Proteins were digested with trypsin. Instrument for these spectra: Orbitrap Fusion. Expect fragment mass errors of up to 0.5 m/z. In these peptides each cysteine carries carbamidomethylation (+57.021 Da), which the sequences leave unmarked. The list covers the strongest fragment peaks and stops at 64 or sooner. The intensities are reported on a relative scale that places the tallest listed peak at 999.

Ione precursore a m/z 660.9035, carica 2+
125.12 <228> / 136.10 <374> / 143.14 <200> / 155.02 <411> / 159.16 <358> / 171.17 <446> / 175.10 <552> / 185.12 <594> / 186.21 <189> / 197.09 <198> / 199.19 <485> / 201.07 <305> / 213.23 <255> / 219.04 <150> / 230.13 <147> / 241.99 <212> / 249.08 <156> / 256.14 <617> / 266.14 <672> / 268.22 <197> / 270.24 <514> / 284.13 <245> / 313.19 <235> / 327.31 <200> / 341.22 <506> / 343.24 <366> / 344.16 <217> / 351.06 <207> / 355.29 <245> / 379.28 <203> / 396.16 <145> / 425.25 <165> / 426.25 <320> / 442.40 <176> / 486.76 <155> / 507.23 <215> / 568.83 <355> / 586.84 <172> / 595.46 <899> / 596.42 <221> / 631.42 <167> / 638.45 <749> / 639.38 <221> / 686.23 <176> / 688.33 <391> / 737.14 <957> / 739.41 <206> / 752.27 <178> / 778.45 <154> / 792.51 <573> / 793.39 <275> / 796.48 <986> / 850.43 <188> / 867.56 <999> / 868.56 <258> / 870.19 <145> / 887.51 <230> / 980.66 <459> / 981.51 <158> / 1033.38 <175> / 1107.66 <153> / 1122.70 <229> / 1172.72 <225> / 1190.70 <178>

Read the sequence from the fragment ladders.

For the precursor at m/z 660.9035 in charge state 2+, the neutral mass is 1319.792 Da.

y ions: C-terminus first, starting mass water plus a proton (19.018):
y1 175.10: +156.08 = R
y 442.40: +267.30 = a gap (residues unknown)
y 638.45: +196.05 = a mass that would fit P + V
y 739.41: +100.96 = T
y 796.48: +57.07 = G
y 867.56: +71.08 = A
y 980.66: +113.10 = L/I
y 1122.70: +142.04 = maybe A + A
The gap from the last y ion to the whole peptide (MH+) is 198.10, which corresponds to a mass that would fit P + T, or V + V

b series, N-terminal end first, starting from the mass of a proton (1.007):
b2 199.19: +198.18 = a mass that would fit P + T, or V + V
b3 270.24: +71.05 = A
b4 341.22: +70.98 = A

The steps fix [198.18]AALAGT[196.05][267.30]R, where a mass stands for residues that they leave open. Any L could be I.

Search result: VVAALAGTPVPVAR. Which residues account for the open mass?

VV weighs 198.137, for the gap of 198.18.
PV weighs 196.121, for the gap of 196.05.
PVA weighs 267.158, for the gap of 267.30.
The peptide's calculated mass is 1319.793 Da.

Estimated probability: 99%
Ions assigned: y9 = 867.56, y8 = 796.48, y6 = 638.45, y1 = 175.10, b3 = 270.24, b4 = 341.22, b2 = 199.19, y10 = 980.66, a2 = 171.17, y9 isotope = 868.56, a4 = 313.19, y12 = 1122.70, y6 isotope = 639.38, y7 = 739.41, y3-H2O = 327.31, y4 = 442.40, y4-NH3 or y9-H2O++ = 425.25, y10 isotope = 981.51